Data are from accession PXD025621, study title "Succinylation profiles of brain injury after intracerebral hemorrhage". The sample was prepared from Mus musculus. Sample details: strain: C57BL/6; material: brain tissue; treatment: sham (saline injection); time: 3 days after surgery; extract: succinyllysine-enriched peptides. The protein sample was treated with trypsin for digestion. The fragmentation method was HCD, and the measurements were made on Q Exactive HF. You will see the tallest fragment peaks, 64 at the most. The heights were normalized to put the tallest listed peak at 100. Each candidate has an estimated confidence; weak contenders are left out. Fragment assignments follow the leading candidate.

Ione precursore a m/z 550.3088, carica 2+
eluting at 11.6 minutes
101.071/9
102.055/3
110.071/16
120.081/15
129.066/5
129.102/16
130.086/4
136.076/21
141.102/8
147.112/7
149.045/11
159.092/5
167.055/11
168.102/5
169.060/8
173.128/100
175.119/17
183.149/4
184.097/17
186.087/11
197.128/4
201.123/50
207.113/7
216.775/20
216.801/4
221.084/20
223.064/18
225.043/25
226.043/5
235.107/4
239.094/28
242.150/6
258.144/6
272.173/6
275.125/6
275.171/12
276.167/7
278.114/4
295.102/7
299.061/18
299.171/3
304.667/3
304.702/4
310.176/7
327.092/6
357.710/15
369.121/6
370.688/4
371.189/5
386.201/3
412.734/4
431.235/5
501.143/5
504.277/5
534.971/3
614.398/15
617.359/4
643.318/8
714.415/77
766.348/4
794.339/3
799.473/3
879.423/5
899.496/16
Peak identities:
175.119,y(1) +R
276.167,y(2) +T
504.277,y(3) +K(succ)
617.359,y(4) +I
714.415,y(5) +P
357.710,y(5) 2+
899.496,y(7) +GQ
201.123,b(2) +SL
258.144,b(3) +G
386.201,b(4) +Q
173.128,a(2)
299.171,internal LGQ
101.071,Q immonium
Suggested sequence: SLGQPIK(succ)TR
Match confidence: 0.99
Modifications: succinylation on K7
Calculated mass: 1098.6033 Da
Matched intensity: 41%
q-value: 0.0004
Protein's organism: Mus musculus
Precursor neutral mass: 1098.603 Da
Stretches of unproven order: S1-L2